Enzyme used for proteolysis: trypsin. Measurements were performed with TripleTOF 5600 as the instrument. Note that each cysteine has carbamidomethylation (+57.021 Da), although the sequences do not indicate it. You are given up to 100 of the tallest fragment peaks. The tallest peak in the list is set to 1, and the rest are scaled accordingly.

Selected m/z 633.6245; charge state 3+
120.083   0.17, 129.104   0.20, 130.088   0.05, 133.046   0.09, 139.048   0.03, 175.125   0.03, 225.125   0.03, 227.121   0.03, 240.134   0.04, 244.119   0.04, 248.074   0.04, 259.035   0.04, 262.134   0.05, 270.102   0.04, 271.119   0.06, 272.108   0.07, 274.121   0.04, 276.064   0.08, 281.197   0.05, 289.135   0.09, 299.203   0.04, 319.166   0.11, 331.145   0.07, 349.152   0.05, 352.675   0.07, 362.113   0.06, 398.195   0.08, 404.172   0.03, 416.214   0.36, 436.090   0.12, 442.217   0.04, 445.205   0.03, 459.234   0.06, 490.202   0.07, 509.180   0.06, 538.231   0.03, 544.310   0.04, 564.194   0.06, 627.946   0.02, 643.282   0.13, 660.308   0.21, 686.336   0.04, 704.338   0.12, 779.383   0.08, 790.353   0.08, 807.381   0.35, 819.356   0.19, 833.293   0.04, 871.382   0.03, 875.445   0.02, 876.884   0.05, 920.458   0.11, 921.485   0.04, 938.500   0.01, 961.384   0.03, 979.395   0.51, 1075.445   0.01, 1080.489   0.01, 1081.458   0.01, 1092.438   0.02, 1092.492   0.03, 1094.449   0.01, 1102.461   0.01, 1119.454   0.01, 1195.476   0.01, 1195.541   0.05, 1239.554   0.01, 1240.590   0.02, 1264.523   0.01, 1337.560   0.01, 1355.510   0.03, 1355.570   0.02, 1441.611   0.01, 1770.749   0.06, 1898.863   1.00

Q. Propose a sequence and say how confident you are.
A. KGICSNFLCDCKPGDK
Confidence in the match: almost certain, 99%
Runners-up: none found

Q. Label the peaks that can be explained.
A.
ion	m/z
immonium F	120.083
y1-NH3	130.088
IC internal	274.121
CD internal	276.064
b3-H2O	281.197
b3	299.203
y3	319.166
GIC internal	331.145
SNF internal	349.152
y6++	352.675
CSN internal	362.113
y4	416.214
b4-NH3	442.217
b4	459.234
y8++	490.202
CSNF internal	509.180
y9-NH3++	538.231
y5	544.310
precursor-NH3+++	627.946
b6-NH3	643.282
b6	660.308
y6-H2O	686.336
y6	704.338
a7	779.383
b7-NH3	790.353
b7	807.381
y7	819.356
b15++	876.884
b8	920.458
y8-H2O	961.384
y8	979.395
y9-NH3	1075.445
b9	1080.489
y9	1092.492
b10	1195.541
y10	1239.554
b11-H2O	1337.560
b11	1355.570
y15	1770.749
precursor	1898.863

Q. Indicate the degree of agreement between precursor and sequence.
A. The deviation from the calculated m/z of 633.6234 is +1.7 ppm.

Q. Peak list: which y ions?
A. y3, y4, y5, y6, y7, y8, y9, y10 and y15.